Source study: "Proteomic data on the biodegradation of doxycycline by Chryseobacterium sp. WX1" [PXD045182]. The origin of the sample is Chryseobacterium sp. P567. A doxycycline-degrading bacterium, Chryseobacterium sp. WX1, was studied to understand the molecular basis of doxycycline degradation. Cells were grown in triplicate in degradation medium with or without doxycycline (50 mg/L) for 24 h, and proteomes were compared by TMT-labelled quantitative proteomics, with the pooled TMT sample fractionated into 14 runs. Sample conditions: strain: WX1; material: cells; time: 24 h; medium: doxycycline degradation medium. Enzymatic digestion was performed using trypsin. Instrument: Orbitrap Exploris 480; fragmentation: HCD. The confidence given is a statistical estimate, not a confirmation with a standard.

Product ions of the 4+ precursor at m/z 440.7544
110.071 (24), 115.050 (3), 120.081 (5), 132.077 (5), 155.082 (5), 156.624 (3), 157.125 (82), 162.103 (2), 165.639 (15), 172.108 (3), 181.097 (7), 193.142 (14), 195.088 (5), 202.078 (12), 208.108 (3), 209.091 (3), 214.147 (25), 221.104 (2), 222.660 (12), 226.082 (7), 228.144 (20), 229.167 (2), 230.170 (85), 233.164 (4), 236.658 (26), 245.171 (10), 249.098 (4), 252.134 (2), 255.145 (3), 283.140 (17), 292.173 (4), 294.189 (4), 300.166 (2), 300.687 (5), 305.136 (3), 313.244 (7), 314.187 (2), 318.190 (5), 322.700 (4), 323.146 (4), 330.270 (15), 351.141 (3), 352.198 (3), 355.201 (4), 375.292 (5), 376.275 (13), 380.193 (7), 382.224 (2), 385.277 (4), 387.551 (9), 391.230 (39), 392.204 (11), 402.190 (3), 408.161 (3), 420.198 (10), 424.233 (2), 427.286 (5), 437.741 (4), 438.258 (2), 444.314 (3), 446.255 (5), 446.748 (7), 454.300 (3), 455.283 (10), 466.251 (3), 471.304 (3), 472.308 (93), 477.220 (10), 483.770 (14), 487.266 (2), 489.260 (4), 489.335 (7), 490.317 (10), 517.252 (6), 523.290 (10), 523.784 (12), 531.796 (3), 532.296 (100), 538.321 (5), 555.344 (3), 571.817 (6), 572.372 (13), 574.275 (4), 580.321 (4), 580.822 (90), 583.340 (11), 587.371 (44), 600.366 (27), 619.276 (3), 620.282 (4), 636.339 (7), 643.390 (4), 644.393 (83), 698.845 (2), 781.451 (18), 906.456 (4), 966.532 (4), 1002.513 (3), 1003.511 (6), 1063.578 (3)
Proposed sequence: K(tmt)NQPPGQHGPNK(tmt) (confidence 0.95)
Elemental formula: C71[13C]8H128N22[15N]2O21; Precursor mass error: -0.6 ppm; Share of listed intensity explained: 70%; Backbone bonds with an ion: 9 of 11; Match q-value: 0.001; Neutral mass: 1758.988 Da; Stretches of unproven order: K1-N2, G6-Q7
Fragment assignments: immonium H (110.071); int PG (155.082); int HG (195.088); b2-NH3++ (228.144); intact tag (230.170); b2++ (236.658); int PPG (252.134); int PGQ (283.140); b3-NH3++ (292.173); y3++ (294.189); b3++ (300.687); y4-NH3++ (314.187); y4++ (322.700); int GQH (323.146); a1 (330.270); y8+++ (355.201); y1 (376.275); int QPPG (380.193); y9+++ (387.551); y5++ (391.230); int PGQH (420.198); b10+++ (424.233); a2 (444.314); y6-NH3++ (446.748); b2-H2O (454.300); b2-NH3 (455.283); b2 (472.308); int PGQHG (477.220); y7++ (483.770); y2 (490.317); int PPGQH (517.252); y8-NH3++ (523.784); y8++ (532.296); a3 (572.372); int PPGQHG (574.275); y9++ (580.822); b3-NH3 (583.340); y3 (587.371); b3 (600.366); y10-NH3++ (636.339); y4 (644.393); y5 (781.451); y7 (966.532); y8 (1063.578)